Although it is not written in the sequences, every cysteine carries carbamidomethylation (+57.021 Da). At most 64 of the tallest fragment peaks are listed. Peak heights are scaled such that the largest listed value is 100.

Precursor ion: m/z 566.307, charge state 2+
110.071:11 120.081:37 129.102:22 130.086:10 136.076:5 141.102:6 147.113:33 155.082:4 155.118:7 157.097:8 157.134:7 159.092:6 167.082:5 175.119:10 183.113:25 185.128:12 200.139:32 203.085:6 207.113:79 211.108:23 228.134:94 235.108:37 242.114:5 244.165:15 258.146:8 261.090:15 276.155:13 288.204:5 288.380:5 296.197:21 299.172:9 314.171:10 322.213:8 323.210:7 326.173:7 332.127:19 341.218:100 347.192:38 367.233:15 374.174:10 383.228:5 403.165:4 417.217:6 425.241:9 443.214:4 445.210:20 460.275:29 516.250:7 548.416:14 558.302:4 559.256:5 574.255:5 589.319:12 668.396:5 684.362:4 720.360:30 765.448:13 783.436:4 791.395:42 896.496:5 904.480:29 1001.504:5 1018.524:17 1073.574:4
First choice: INLAMEIAEK (prob. 0.99)
PTMs: none
Formula: C49H86N12O16S
Calculated mass: 1130.6005 Da
Intensity explained: 61%
Bond coverage: 9 of 9
Source protein: Alpha-actinin-2 (ACTN2, P35609)
Measured neutral mass: 1130.599 Da
Peak assignments: 129.102 [y1-H2O]; 130.086 [y1-NH3]; 147.113 [y1]; 157.134 [int LA-CO]; 185.128 [int LA]; 200.139 [a2]; 203.085 [int AM]; 211.108 [b2-NH3]; 228.134 [b2]; 258.146 [y2-H2O]; 261.090 [int ME]; 276.155 [y2]; 299.172 [int NLA]; 314.171 [int EIA]; 323.210 [b3-H2O]; 332.127 [int AME]; 341.218 [b3]; 347.192 [y3]; 374.174 [int MEI]; 443.214 [int EIAE]; 445.210 [int LAME]; 460.275 [y4]; 589.319 [y5]; 720.360 [y6]; 791.395 [y7]; 904.480 [y8]; 1001.504 [y9-NH3]; 1018.524 [y9]

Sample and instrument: Organism(s): Homo sapiens. Recorded for this sample: clinical group: histologically normal; time: adult; material: heart; extract: basic reversed-phase peptide fractionation; method: basic reversed-phase fractionation, LTQ Orbitrap Elite; fraction: 24. Fragmentation by HCD.